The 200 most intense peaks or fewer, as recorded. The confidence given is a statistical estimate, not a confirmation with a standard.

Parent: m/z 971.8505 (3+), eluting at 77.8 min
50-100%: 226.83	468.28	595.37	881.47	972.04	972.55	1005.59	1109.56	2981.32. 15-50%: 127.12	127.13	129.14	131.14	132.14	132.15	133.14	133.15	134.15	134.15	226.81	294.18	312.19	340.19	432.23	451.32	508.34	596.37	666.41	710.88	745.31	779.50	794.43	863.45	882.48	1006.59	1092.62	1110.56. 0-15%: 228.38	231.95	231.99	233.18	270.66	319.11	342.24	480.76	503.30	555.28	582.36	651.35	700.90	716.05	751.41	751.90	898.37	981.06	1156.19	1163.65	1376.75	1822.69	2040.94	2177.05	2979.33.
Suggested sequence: (+304.21)-YPTQSPMPLTVAC(+57.02)ASPELASGK(+304.21)
ID confidence: 99%
Next best: -
PTMs: a TMTpro tag on the N-terminus, carbamidomethylation on C13 and a TMTpro tag on K22 | Precursor mass error: +0.8 ppm | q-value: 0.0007 | Observed mass: 2912.530 Da
Explained peaks:
m/z 127.12: reporter ion
m/z 127.13: reporter ion
m/z 129.14: reporter ion
m/z 131.14: reporter ion
m/z 132.14: reporter ion
m/z 132.15: reporter ion
m/z 133.14: reporter ion
m/z 133.15: reporter ion
m/z 134.15: reporter ion
m/z 134.15: reporter ion
m/z 294.18: int PLT-H2O
m/z 312.19: int PLT
m/z 319.11: int C(+57.02)AS
m/z 340.19: int PEL
m/z 451.32: y1
m/z 468.28: b1
m/z 503.30: y7++
m/z 508.34: y2
m/z 595.37: y3
m/z 596.37: y3 isotope
m/z 666.41: y4
m/z 779.50: y5
m/z 794.43: b4
m/z 863.45: b5-H2O
m/z 881.47: b5
m/z 882.48: b5 isotope
m/z 1005.59: y7
m/z 1006.59: y7 isotope
m/z 1092.62: y8
m/z 1109.56: b7
m/z 1110.56: b7 isotope
m/z 1163.65: y9

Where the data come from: Enzyme used for proteolysis: trypsin. The data come from Orbitrap Fusion Lumos.